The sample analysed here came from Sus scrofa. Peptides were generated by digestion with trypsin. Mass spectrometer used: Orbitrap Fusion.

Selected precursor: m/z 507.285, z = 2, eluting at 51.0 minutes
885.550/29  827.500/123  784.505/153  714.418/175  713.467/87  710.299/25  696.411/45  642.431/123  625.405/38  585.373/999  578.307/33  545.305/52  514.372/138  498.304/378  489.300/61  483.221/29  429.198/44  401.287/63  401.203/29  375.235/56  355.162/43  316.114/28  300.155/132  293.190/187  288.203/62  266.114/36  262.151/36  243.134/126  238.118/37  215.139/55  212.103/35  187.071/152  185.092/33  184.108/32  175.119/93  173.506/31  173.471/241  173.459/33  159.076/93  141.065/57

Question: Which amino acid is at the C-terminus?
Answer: R (arginine).

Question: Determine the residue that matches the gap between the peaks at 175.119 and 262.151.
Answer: The separation is 87.032, consistent with serine (S) at residue mass 87.032.

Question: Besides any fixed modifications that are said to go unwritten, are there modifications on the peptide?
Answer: No modification to report.

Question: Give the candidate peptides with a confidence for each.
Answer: GELEPILSR - secure

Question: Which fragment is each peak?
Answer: a2 159.076, y1 175.119, b2 187.071, internal EL-CO 215.139, internal EL 243.134, y2 262.151, y5++ 293.190, b3 300.155, y3 375.235, a4 401.203, b4 429.198, y5 585.373, y6-H2O 696.411, y6 714.418, y7 827.500
Further peaks fit a co-eluting peptide: QTAAQLILR [z=2] - y2 288.203, y3 401.287, y4 514.372, y5 642.431, y6 713.467, y7 784.505, y8 885.550